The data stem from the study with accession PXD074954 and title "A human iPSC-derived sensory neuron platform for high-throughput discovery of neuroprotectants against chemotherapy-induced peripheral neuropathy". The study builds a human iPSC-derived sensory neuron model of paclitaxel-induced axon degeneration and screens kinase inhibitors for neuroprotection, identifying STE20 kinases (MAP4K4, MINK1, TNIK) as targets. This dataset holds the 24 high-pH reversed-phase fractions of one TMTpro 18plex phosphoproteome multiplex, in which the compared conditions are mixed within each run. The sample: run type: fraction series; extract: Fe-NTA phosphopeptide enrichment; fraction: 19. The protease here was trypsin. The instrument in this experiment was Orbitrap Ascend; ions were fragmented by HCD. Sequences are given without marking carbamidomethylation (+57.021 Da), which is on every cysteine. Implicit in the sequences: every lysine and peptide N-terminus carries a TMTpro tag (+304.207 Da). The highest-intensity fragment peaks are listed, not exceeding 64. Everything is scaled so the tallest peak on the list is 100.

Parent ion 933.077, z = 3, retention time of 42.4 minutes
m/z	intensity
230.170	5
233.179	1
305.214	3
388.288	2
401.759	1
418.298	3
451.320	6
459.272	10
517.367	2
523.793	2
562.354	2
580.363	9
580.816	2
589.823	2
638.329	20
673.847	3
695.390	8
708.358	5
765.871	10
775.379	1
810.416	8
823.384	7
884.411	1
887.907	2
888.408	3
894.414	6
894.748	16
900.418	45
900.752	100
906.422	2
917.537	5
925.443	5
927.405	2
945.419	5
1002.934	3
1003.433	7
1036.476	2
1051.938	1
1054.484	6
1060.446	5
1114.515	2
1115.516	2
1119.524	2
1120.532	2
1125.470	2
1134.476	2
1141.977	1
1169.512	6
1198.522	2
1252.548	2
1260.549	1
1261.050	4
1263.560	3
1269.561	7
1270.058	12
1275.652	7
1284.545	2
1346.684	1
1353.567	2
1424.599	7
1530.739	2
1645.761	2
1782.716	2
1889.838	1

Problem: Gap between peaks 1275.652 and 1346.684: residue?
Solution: They sit 71.032 apart, and that matches alanine (A) (residue mass 71.037).

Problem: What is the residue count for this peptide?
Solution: Number of residues: 18.

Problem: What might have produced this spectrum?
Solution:
1) LVREDENDAS[+79.9663]DDEDDDEK (99%)

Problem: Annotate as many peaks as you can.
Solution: intact tag (305.214), b4^2 (401.759), b1 (418.298), y1 (451.320), b5^2 (459.272), b2 (517.367), b6^2 (523.793), y2-H2O (562.354), y2 (580.363), b7^2 (580.816), b8^2 (638.329), b9^2 (673.847), y3 (695.390), b10-H3PO4^2 (708.358), b11-H3PO4^2 (765.871), y4 (810.416), b12-H3PO4^2 (823.384), b13-H3PO4^2 (887.907), b13-H3PO4^2 13C (888.408), prec-H3PO4^3 (900.418), prec-H3PO4^3 13C (900.752), b5 (917.537), y5 (925.443), prec-NH3^3 (927.405), b14-H3PO4^2 (945.419), b15-H3PO4^2 (1002.934), b15-H3PO4^2 13C (1003.433), y6-H2O (1036.476), y6 (1054.484), b16-H3PO4^2 (1060.446), y7 (1169.512), b8 (1275.652), y8 (1284.545), b9 (1346.684), y9-H3PO4 (1353.567), y10-H3PO4 (1424.599), b11-H3PO4 (1530.739), b12-H3PO4 (1645.761), y13-H3PO4 (1782.716), b14-H3PO4 (1889.838)

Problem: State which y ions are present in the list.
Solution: y1, y2, y3, y4, y5, y6, y7 and y8.

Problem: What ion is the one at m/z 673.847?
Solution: m/z: 673.847 | Ion: b9^2 | Description: the first 9 residues (LVREDENDA), charge 2+